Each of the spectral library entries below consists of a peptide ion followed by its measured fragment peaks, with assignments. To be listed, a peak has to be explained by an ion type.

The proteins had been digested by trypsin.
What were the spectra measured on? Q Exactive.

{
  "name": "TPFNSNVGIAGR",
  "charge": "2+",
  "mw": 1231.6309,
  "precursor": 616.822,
  "moz": [158.092,171.113,175.119,199.108,217.134,232.141,245.129,262.119,303.178,328.166,346.178,359.170,460.218,473.284,566.299,572.352,686.395,773.428,870.446,887.470,1017.515,1034.538],
  "i": [101,552,369,346,353,139,215,106,310,146,145,152,99,801,229,266,312,645,156,1000,125,817],
  "ion": ["y1-NH3","a2","y1","b2","internal PF-CO","y2","internal PF","internal FN","y3","b3-H2O","b3","internal PFN","b4","y5","y11(2+)","y6","y7","y8","y9-NH3","y9","y10-NH3","y10"]
}
Certainty: 99%

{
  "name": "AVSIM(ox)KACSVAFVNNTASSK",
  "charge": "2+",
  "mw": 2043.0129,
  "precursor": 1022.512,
  "moz": [171.113,173.129,201.124,234.145,240.134,258.145,321.178,392.216,493.262,607.301,704.318,721.347,802.395,950.464,967.481,1038.523,1137.590],
  "i": [229,126,132,211,312,319,404,296,217,275,128,900,126,123,738,1000,337],
  "ion": ["b2","internal SI-CO","internal SI","y2","b3-H2O","b3","y3","y4","y5","y6","y7-NH3","y7","b8-H2O","y9-NH3","y9","y10","y11"]
}
Certainty: 99%

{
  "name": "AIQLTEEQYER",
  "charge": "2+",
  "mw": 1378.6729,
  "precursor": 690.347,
  "moz": [157.134,175.120,185.129,214.155,242.150,304.163,313.187,467.226,589.278,595.285,724.326,853.370,954.417,1067.502,1178.536,1195.560],
  "i": [587,281,351,161,200,94,534,148,186,193,340,401,1000,746,210,321],
  "ion": ["a2","y1","b2","internal IQ-CO","internal IQ","y2","b3","y3","y9-H2O(2+)","y4","y5","y6","y7","y8","y9-NH3","y9"]
}
Certainty: 99%